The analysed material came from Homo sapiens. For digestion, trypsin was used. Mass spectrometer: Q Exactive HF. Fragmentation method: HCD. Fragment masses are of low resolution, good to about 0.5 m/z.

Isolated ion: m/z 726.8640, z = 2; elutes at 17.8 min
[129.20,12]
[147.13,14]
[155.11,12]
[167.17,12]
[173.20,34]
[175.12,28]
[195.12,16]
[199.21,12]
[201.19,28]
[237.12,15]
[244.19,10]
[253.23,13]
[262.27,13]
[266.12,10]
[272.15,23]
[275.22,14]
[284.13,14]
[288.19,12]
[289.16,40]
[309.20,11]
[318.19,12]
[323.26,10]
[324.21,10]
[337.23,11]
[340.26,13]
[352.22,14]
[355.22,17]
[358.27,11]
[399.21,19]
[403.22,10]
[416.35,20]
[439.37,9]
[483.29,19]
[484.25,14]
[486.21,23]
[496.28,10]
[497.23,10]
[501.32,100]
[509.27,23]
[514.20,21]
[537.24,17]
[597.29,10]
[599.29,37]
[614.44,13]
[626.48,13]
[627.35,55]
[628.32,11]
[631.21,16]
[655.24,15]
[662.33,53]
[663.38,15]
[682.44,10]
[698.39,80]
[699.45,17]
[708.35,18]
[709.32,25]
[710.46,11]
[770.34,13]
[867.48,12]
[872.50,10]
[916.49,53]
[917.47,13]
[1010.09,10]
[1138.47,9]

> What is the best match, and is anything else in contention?
SLAAGHPGYISHDK (99%)

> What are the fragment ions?
147.13 -> y(1), 262.27 -> y(2), 399.21 -> y(3), 486.21 -> y(4), 599.29 -> y(5), 916.49 -> y(8), 201.19 -> b(2), 272.15 -> b(3), 537.24 -> b(6), 173.20 -> a(2), 244.19 -> a(3), 509.27 -> a(6), 917.47 -> y(8) 13C

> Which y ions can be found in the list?
y1, y2, y3, y4, y5 and y8.

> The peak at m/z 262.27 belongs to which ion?
It is y(2) at m/z 262.27: the last 2 residues (DK), charge 1+.

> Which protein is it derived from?
Folliculin (FLCN, Q8NFG4), residues 87 to 100.